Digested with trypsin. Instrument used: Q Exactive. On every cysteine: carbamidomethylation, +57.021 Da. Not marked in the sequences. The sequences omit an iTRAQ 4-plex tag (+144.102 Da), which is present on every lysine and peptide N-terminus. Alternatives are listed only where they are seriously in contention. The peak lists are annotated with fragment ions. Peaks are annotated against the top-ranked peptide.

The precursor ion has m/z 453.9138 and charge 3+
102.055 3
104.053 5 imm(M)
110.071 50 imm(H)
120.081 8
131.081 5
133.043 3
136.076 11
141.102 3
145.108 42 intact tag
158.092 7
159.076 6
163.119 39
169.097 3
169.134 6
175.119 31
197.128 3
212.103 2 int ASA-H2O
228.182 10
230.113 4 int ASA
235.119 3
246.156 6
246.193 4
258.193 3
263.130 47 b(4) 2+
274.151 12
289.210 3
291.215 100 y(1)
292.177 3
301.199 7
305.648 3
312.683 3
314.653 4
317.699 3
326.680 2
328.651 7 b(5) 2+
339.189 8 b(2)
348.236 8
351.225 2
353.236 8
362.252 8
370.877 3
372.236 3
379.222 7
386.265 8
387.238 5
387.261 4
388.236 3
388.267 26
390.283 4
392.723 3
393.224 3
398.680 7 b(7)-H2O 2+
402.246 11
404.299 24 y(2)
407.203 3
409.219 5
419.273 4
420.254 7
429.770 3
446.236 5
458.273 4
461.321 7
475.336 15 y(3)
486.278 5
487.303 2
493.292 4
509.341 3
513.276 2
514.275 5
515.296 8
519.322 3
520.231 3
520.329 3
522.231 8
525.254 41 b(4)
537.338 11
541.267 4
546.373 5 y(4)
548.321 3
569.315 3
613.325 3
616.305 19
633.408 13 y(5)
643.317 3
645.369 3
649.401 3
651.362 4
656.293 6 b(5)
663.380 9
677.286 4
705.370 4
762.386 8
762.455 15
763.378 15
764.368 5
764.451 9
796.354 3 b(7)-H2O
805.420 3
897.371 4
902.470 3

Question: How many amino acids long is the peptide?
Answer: It has 11 residues.

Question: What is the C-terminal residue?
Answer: Lysine, symbol K.

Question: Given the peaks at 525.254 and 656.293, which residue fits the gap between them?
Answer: Measured gap 131.039 versus residue mass 131.040: a match to methionine (M).

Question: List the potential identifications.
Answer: GHADMASAALK
P(correct): 0.99

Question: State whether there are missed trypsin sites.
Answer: No site was missed.

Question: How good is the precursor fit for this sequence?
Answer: Referenced to the computed m/z of 453.9146, the error is -1.8 ppm.